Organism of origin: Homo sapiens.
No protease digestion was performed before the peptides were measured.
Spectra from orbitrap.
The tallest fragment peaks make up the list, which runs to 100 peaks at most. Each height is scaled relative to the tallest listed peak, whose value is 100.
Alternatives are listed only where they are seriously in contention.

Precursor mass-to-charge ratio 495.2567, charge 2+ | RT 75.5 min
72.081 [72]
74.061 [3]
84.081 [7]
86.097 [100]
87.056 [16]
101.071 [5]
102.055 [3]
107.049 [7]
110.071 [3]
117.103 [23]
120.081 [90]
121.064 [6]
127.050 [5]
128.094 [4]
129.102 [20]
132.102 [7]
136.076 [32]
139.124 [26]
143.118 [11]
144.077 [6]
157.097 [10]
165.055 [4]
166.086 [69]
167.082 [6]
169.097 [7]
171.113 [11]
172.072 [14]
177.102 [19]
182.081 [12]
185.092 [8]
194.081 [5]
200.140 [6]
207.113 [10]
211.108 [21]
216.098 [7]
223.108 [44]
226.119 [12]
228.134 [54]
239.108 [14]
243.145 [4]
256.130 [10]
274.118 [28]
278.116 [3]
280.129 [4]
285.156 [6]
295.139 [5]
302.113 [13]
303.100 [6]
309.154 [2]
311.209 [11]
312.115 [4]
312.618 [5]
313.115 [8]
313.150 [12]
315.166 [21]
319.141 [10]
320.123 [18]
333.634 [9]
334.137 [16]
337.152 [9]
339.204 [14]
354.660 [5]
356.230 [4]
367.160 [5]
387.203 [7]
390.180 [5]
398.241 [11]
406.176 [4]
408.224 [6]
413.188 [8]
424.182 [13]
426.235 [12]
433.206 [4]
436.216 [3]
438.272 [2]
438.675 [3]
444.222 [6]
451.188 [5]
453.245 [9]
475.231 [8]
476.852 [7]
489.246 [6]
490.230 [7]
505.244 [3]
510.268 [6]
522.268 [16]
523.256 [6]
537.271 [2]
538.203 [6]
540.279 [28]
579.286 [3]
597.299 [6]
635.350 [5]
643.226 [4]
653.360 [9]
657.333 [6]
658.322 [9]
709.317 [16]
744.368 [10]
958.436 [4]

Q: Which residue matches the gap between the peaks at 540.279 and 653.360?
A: The difference is 113.081, which corresponds to leucine or isoleucine (L/I), residue mass 113.084.

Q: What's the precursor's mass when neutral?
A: 988.499 Da, from (m/z − 1.00728) × 2.

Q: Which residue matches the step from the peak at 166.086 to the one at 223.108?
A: The separation is 57.022, consistent with glycine (G) at residue mass 57.021.

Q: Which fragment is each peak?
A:
| m/z | ion |
|---|---|
| 166.086 | y1 +F |
| 223.108 | y2 +G |
| 337.152 | y3 +N |
| 228.134 | b2 +VQ |
| 315.166 | b3 +S |
| 540.279 | b6 +PAG |
| 653.360 | b7 +L |
| 319.141 | y3-H2O |
| 320.123 | y3-NH3 |
| 433.206 | y4-NH3 |
| 490.230 | y5-NH3 |
| 658.322 | y7-NH3 |
| 744.368 | y8-H2O |
| 211.108 | b2-NH3 |
| 522.268 | b6-H2O |
| 523.256 | b6-NH3 |
| 635.350 | b7-H2O |
| 200.140 | a2 |
| 143.118 | internal GL-CO |
| 144.077 | internal NG-CO |
| 157.097 | internal SP-CO |
| 167.082 | internal SP-H2O |
| 169.097 | internal PA |
| 171.113 | internal GL |
| 172.072 | internal NG |
| 185.092 | internal SP |
| 216.098 | internal QS |
| 226.119 | internal PAG |
| 256.130 | internal SPA |
| 285.156 | internal GLN |
| 295.139 | internal QSP-H2O |
| 313.150 | internal QSP |
| 339.204 | internal PAGL |
| 453.245 | internal PAGLN |
| 510.268 | internal PAGLNG |
| 72.081 | imm(V) |
| 86.097 | imm(L/I) |
| 87.056 | imm(N) |
| 101.071 | imm(Q) |
| 120.081 | imm(F) |

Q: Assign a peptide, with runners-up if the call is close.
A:
- VQSPAGLNGF [very high, 99%]

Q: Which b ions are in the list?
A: b2, b3, b6 and b7.

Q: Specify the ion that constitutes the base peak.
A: The m/z 86.097 peak is imm(L/I), meaning the immonium ion of leucine or isoleucine.